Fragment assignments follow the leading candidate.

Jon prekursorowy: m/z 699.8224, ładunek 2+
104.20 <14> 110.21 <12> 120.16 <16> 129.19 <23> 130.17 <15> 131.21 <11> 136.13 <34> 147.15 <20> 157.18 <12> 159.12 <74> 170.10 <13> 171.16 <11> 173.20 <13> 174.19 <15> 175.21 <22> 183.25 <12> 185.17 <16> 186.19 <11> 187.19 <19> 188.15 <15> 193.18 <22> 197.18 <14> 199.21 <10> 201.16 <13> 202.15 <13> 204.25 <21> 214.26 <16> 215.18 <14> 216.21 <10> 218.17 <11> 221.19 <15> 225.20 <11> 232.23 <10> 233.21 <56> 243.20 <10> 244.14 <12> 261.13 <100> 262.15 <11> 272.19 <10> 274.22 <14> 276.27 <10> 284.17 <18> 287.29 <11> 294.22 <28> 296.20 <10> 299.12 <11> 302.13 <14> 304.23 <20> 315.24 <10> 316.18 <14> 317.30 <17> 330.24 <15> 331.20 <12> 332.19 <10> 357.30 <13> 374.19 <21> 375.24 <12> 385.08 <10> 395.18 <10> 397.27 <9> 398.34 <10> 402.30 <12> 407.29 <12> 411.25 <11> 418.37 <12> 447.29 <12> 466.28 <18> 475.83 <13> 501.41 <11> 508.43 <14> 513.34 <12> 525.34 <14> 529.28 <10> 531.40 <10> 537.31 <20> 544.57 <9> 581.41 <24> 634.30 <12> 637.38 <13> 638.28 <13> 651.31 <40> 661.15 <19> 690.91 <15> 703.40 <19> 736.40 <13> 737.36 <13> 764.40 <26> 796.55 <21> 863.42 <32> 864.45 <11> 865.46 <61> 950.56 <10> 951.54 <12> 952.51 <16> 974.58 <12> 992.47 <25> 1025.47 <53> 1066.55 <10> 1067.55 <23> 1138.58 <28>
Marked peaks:
  120.16 imm. F
  147.15 y1
  233.21 a2
  243.20 b2-H2O
  261.13 b2
  294.22 y2
  374.19 b3
  466.28 y4
  537.31 y5
  634.30 y6-NH3 or y11²⁺
  651.31 y6
  690.91 parent-H2O²⁺
  764.40 y7
  865.46 y8
  1025.47 y9
  1138.58 y10
Assignment: MELC[+57.0215]TINAGDFK (confidence 99%)
Modifications: carbamidomethylation on C4
Backbone bonds with an ion: 9 of 11
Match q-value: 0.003

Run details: The sample was taken from Salmonella phage SPN3US. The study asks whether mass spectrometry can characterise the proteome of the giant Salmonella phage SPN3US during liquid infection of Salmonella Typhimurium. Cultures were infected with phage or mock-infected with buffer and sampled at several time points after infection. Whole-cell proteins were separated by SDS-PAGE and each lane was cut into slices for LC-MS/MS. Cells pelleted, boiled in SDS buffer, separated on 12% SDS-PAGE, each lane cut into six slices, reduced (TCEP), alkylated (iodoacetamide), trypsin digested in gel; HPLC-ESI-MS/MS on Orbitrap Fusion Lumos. Conditions of this sample: material: cells; medium: M9CA medium with glucose. The sample was digested using trypsin. The mass spectrometer used for acquisition was Orbitrap Fusion Lumos. Fragment masses are of low resolution, good to about 0.5 m/z.